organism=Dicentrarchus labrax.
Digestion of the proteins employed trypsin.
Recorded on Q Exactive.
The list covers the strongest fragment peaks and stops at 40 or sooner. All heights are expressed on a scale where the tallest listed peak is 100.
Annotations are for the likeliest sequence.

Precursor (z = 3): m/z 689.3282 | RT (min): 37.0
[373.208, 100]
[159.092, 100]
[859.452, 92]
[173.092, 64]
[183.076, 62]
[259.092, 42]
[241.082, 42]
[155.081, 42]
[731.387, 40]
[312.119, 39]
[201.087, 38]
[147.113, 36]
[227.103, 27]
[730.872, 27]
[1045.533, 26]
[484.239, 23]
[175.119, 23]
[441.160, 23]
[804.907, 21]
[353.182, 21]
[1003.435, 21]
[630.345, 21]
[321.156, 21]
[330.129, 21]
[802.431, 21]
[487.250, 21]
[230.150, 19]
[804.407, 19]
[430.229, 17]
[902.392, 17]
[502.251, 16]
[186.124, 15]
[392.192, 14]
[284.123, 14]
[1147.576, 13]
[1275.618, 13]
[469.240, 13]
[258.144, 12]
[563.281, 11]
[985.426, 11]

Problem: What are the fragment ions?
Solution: y(1) 147.113, immonium W 159.092, a(2) 173.092, b(2)-H2O 183.076, internal-GK 186.124, b(2) 201.087, internal-EP 227.103, internal-TK 230.150, internal-EE-H2O 241.082, y(2)-H2O 258.144, internal-EE 259.092, b(3)-H2O 312.119, b(3) 330.129, y(3) 373.208, y(8)^2 430.229, b(4)-H2O 441.160, y(4)-H2O 484.239, y(4) 502.251, y(5) 630.345, y(13)^2 730.872, y(6) 731.387, y(7) 802.431, y(14)^2 804.407, y(14)^2+i 804.907, y(8) 859.452, b(8)-H2O 902.392, b(9)-H2O 1003.435, y(9) 1045.533, y(11) 1275.618

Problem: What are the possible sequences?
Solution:
  EAEEFGKETWGATKEPEK, probability 99%

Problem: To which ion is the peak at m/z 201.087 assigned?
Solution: Peak at m/z 201.087, assigned b(2): the first 2 residues (EA), charge 1+.

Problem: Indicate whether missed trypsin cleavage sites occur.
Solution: Uncut after K7 and K14; total 2.